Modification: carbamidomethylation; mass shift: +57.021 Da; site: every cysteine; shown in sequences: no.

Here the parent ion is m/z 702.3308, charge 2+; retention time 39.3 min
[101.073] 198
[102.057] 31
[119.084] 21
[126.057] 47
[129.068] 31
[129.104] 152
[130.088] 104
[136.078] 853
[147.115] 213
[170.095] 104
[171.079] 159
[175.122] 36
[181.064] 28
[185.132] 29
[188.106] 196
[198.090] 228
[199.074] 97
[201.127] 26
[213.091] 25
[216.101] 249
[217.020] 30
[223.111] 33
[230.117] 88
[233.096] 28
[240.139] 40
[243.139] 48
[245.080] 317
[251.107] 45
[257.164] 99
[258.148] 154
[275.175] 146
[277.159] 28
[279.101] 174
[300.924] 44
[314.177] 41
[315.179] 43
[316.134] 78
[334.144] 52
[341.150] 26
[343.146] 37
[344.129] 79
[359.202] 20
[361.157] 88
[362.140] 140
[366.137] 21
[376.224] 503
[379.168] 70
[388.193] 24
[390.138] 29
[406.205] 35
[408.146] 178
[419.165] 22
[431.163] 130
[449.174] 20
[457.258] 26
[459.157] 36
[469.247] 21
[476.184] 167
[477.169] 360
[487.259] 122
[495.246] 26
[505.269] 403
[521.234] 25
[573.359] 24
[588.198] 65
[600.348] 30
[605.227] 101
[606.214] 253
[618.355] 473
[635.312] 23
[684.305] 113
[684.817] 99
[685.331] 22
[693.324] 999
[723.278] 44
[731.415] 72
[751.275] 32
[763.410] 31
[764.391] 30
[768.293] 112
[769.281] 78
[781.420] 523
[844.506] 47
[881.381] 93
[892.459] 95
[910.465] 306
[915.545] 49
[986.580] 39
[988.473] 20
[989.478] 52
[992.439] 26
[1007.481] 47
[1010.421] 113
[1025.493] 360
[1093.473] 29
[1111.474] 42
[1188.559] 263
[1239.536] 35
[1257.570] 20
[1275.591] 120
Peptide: QSYDEYLETQK
How sure: high
Lower-ranked matches: nothing close
Modified residues: none
Elemental formula: C61H90N14O24
Theoretical neutral mass: 1402.6252 Da
Intensity explained: 83%
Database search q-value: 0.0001
Measured neutral mass: 1402.647 Da
Fragment assignments:
  693.324 p-H2O^2
  136.078 imm(Y)
  781.420 y6
  376.224 y3
  618.355 y5
  505.269 y4
  1025.493 y8
  477.169 b4-NH3
  245.080 internal-DE
  910.465 y7
  1188.559 y9
  606.214 b5-NH3
  216.101 b2
  198.090 b2-H2O
  147.115 y1
  101.073 a1
  188.106 a2
  408.146 internal-YDE
  279.101 internal-YD
  476.184 b4-H2O
  258.148 y2-NH3
  129.104 y1-H2O
  275.175 y2
  362.140 b3-NH3
  487.259 y4-H2O
  1275.591 y10
  1010.421 b8-H2O
  768.293 b6-H2O
  130.088 y1-NH3
  605.227 b5-H2O
  257.164 y2-H2O
  199.074 b2-NH3
  892.459 y7-H2O
  881.381 b7-H2O
  361.157 b3-H2O
  230.117 internal-TQ
  769.281 b6-NH3
  379.168 b3
  243.139 internal-LE
  1007.481 y8-H2O
  251.107 internal-SY
  1111.474 b9-H2O
  1239.536 b10-H2O
  406.205 internal-EYL
  223.111 internal-SY-CO
  102.057 imm(E)
  763.410 y6-H2O
  764.391 y6-NH3
  600.348 y5-H2O
  390.138 internal-YDE-H2O
  233.096 internal-SY-H2O
  277.159 internal-YL
  521.234 internal-DEYL
  388.193 internal-EYL-H2O
  366.137 internal-SYD
  359.202 y3-NH3
  1257.570 y10-H2O
Likely interfering peptide: GTGTTAAISGLQAAGK/2 at m/z 702.39, with y8 731.415, y9 844.506, y10 915.545, y11 986.580

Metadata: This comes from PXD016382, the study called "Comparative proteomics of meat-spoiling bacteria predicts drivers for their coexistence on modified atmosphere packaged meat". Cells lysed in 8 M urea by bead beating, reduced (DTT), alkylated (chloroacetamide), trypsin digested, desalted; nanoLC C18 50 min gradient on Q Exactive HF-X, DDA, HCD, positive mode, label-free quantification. The sample: material: bacterial cells; medium: meat simulation medium; time: exponential growth phase. Proteolysis was carried out with trypsin. Acquisition details: instrument Q Exactive HF-X, fragmentation HCD.